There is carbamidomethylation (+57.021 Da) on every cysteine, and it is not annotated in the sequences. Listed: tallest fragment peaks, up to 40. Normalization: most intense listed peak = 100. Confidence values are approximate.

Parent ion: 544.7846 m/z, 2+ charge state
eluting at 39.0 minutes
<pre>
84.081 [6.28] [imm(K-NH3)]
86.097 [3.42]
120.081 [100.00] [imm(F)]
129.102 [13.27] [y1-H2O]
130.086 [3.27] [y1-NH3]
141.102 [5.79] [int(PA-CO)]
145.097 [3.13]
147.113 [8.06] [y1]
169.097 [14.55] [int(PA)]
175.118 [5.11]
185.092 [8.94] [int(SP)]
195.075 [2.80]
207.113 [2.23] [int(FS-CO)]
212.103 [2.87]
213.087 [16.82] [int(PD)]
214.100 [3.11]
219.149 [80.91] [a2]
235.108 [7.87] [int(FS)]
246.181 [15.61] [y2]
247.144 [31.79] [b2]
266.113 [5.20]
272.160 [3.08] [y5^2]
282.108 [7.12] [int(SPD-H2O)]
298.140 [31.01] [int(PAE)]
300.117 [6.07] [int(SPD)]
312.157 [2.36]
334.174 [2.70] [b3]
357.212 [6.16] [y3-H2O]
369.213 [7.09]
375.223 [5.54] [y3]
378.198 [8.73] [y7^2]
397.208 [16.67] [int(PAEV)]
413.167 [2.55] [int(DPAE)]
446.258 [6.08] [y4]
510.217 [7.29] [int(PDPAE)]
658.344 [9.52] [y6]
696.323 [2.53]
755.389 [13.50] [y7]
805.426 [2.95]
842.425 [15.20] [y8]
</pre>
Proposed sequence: VFSPDPAEVK (99%)
Elemental formula: C50H77N11O16 | Theoretical neutral mass: 1087.5550 Da | Precursor mass error: -0.3 ppm | Protein match: HpcH/HpaI aldolase (HYPDE_30183, N0BB05) | Residues: 288-297 | Order not fixed by the main ion series: V1-F2

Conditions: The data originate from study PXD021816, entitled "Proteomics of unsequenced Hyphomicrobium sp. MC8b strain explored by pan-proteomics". The sample analysed here came from Hyphomicrobium sp. MC8b. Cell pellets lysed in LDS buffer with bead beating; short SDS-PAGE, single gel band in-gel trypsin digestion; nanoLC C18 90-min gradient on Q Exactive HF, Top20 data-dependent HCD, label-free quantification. The enzyme used for digestion was trypsin. Instrument for these spectra: Q Exactive HF.